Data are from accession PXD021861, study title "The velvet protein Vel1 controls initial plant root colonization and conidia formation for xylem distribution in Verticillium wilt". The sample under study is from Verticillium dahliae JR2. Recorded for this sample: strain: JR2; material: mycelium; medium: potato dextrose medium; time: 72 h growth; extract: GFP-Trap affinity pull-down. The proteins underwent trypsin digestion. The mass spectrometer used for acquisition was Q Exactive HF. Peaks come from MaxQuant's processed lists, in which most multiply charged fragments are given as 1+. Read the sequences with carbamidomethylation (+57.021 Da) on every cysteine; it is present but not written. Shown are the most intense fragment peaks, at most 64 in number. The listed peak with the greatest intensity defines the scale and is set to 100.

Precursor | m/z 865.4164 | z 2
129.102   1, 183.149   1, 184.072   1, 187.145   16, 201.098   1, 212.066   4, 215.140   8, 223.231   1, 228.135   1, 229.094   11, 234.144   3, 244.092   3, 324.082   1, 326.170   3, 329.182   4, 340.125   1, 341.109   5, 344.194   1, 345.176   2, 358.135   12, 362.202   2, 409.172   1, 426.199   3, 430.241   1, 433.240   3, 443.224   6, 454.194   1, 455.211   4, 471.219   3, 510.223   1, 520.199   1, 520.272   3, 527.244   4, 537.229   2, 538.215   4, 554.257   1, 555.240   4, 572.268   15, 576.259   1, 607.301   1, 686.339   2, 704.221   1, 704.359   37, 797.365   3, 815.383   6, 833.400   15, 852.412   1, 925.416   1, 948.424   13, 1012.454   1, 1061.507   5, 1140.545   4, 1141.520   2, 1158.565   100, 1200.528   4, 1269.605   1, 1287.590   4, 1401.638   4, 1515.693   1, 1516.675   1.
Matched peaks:
129.10	y1-H2O
187.15	a2
201.10	NN-CO internal
215.14	b2
228.14	LN internal
229.09	NN internal
234.14	y2
244.09	NE internal
326.17	PLD internal
329.18	b3
340.13	NNE-H2O internal
344.19	y3-H2O
345.18	y3-NH3
358.14	NNE internal
362.20	y3
426.20	b4-NH3
433.24	y4
443.22	b4
455.21	EPLD internal
471.22	LNNE internal
520.27	y5
554.26	b5-H2O
555.24	b5-NH3
572.27	b5
607.30	y6
686.34	y7-H2O
704.36	y7
815.38	y8-H2O
833.40	y8
948.42	y9
1061.51	y10
1140.55	y11-H2O
1158.57	y11
1269.61	y12-H2O
1287.59	y12
1401.64	y13
1515.69	y14
Rank 1: TLNNEPLDEPSSAQSK, secure, 99%
Modified residues: none; Error: +0.9 ppm; Cleavages seen: 13 of 15; Source protein: K Homology domain-containing protein (BJF96_g2210, A0A2J8CCI6); Residues: 181-196; Precursor neutral mass: 1728.818 Da; Residues whose order the peaks leave open: T1-L2, S15-K16